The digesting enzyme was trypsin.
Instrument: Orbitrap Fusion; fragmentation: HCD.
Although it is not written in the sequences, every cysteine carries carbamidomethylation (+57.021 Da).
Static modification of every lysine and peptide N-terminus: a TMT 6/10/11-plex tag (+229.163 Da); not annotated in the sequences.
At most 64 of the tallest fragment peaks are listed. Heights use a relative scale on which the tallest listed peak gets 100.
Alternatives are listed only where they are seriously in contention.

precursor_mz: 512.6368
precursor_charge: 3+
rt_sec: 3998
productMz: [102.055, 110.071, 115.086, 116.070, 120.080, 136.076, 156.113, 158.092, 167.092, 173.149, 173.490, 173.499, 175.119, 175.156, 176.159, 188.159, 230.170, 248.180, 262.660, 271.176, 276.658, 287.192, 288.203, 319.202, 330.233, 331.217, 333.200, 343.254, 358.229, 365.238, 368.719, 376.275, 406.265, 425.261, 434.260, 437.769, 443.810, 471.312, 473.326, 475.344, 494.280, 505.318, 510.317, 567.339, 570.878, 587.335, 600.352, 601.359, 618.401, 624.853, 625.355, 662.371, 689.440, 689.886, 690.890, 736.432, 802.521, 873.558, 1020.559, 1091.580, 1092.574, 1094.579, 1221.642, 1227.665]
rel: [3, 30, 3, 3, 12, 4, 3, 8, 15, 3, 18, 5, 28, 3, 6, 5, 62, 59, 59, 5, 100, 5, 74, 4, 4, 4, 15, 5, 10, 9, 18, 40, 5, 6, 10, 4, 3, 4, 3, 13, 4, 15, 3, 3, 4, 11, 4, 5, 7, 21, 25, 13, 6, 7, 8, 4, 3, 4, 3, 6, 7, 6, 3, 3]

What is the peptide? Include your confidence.
GFIDKNDLR
Estimated probability: 99%
Lower-ranked matches: none

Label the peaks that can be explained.
175.119 is y1; 288.203 is y2; 437.769 is y5++; 625.355 is y8++; 287.192 is b1; 434.260 is b2; 662.371 is b4; 510.317 is b5++; 567.339 is b6++; 624.853 is b7++; 158.092 is y1-NH3; 271.176 is y2-NH3; 406.265 is a2; 587.335 is internal-DKN; 120.080 is immonium F; 230.170 is cleaved tag

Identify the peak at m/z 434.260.
Peak at m/z 434.260, assigned b2: the first 2 residues (GF), charge 1+.